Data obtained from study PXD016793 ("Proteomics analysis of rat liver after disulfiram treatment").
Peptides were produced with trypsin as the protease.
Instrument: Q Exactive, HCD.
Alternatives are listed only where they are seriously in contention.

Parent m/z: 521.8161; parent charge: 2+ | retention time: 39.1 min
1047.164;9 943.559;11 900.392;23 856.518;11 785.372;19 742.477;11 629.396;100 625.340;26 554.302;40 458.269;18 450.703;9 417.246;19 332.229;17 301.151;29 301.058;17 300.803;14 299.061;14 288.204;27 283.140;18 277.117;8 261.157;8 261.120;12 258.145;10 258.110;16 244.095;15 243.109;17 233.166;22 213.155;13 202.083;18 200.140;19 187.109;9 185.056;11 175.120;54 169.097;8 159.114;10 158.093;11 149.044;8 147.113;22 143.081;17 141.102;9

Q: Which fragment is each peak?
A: 147.113 = y1, 261.157 = y2, 417.246 = y4, 629.396 = y6, 742.477 = y7, 301.151 = b3, 283.140 = b3-H2O

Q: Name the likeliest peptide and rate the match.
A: TAQILVGVNK
Estimated probability: 98%
Also possible: none in contention

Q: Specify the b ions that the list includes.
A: b3.